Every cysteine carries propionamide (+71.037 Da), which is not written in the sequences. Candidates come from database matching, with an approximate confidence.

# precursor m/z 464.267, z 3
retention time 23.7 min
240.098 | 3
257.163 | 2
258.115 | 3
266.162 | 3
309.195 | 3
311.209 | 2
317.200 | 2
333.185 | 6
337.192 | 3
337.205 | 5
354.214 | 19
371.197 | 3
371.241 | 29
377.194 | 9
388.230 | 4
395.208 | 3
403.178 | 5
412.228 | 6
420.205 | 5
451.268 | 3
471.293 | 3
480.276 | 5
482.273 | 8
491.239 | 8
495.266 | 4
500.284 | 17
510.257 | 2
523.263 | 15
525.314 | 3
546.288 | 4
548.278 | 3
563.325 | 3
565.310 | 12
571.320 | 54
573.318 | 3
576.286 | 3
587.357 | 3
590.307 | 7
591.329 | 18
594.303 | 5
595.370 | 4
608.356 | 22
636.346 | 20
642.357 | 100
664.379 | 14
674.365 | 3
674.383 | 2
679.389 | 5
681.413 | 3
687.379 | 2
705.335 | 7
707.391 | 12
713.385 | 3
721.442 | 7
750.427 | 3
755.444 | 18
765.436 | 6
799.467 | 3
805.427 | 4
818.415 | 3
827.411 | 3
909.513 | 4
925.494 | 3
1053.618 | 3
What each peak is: 257.163 (y2-NH3), 266.162 (b2), 354.214 (y3-NH3), 371.241 (y3), 377.194 (b3-H2O), 395.208 (b3), 482.273 (y4-H2O), 495.266 (a4), 500.284 (y4), 523.263 (b4), 563.325 (y10++), 571.320 (y5), 608.356 (a5), 636.346 (b5), 642.357 (y6), 755.444 (y7)
Peptide call: HKEQLLAAEPVR
P(correct): 99%
Modifications: none
Formula: C61H103N19O18
Calculated monoisotopic mass: 1389.7728 Da
Explained intensity: 59%
Cleavages seen: 8 of 11
Protein match: UBX domain-containing protein 6 (UBXN6, Q9BZV1)
Precursor neutral mass: 1389.779 Da
Residues whose order the peaks leave open: H1-K2, P10-R12

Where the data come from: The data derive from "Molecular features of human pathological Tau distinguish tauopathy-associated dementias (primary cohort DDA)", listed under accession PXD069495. Material from Homo sapiens was analysed. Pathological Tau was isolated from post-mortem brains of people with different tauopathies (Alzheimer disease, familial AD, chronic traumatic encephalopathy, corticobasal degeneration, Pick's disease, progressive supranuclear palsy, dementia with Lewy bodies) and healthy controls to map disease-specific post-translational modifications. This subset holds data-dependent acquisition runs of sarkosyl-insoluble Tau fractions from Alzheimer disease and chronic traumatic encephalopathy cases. Sample details: material: cerebral cortex; clinical group: Alzheimer disease; extract: sarkosyl-insoluble fraction. Proteins were subjected to digestion with trypsin. Instrument for these spectra: timsTOF Pro.